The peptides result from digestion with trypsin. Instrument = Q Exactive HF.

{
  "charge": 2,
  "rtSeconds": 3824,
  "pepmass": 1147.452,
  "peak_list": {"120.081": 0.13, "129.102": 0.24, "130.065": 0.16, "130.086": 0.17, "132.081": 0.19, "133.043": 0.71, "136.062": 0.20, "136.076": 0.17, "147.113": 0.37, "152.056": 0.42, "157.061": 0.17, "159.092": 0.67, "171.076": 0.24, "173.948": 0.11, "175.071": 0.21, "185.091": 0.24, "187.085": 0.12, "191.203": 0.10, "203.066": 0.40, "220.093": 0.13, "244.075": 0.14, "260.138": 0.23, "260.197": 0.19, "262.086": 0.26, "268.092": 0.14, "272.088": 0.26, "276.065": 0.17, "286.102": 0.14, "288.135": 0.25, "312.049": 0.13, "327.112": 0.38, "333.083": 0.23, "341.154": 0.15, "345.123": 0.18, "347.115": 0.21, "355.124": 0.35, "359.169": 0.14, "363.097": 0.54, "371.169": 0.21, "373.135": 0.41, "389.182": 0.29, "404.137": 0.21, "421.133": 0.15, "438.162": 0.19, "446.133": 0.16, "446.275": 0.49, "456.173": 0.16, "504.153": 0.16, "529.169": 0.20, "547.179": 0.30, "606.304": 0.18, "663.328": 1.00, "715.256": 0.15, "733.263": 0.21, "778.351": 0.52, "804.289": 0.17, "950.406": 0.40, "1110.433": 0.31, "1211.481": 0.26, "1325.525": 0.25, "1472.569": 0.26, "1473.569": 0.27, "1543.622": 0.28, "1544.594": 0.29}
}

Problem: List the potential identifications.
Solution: SDC(+57.02)TTWAFNTC(+57.02)GDN(+0.98)GC(+57.02)WLK (prob. 0.99)

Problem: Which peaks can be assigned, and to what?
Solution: 663.328 is y5, 133.043 is imm. C(cam), 159.092 is imm. W, 363.097 is b3, 778.351 is y6, 446.275 is y3, 950.406 is y8, 203.066 is b2, 147.113 is y1, 1110.433 is y9, 547.179 is b5-H2O, 389.182 is internal TTW, 1543.622 is y13, 1211.481 is y10, 262.086 is internal C(+57.02)T, 1325.525 is y11, 288.135 is internal TW, 129.102 is y1-H2O, 260.138 is internal TW-CO, 404.137 is internal GC(+57.02)W, 347.115 is internal C(+57.02)W, 175.071 is a2, 733.263 is b6-H2O, 371.169 is internal TTW-H2O, 260.197 is y2, 606.304 is y4, 130.086 is y1-NH3, 276.065 is internal DC(+57.02), 446.133 is b4-H2O, 359.169 is internal TWA, 244.075 is internal C(+57.02)T-H2O, 120.081 is imm. F

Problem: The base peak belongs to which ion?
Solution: What appears at m/z 663.328 is y5, namely the last 5 residues (GCWLK), charge 1+.

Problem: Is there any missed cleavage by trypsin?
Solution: Missed cleavages: none.